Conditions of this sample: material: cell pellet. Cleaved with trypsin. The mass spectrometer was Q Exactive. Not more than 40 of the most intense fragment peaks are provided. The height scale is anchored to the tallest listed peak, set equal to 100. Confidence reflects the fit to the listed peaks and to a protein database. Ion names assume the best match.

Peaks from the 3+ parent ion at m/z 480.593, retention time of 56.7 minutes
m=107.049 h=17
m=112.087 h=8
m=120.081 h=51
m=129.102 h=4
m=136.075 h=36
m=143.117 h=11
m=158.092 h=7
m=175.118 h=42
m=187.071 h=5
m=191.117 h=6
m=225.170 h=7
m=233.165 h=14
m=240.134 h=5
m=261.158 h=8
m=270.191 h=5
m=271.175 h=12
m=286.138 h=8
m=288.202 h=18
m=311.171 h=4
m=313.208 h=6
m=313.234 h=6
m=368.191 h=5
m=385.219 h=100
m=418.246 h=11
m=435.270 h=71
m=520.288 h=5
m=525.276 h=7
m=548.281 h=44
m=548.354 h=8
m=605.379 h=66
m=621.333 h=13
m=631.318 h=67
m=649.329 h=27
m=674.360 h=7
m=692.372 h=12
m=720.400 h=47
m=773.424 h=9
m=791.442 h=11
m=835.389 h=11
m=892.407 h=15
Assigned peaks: y(1) (175.118); y(2) (288.202); y(3) (435.270); y(4) (548.354); y(5) (605.379); y(6) (720.400); y(7) (791.442); b(2) (270.191); b(3) (385.219); b(4) (548.281); b(5) (649.329); b(7) (835.389); b(8) (892.407); y(1)-NH3 (158.092); y(2)-NH3 (271.175); y(3)-NH3 (418.246); y(7)-H2O (773.424); b(3)-NH3 (368.191); b(5)-H2O (631.318); a(4) (520.288); a(5) (621.333); internal AD (187.071); internal LF-CO (233.165); internal LF (261.158); internal DGL (286.138); Imm-R-NH3 (112.087); Imm-F (120.081); Imm-Y (136.075)
Proposed sequence: RLDYTADGLFLR
Reliability: 0.99
Could also be: none found
Monoisotopic mass: 1438.7569 Da
Share of listed intensity explained: 89%
Bond coverage: 10 of 11
Protein match: PpiC domain-containing protein (HMPREF9195_01846, A0AA87TEE2)
Position in protein: 49-60
Residues the ladder does not order: R1-L2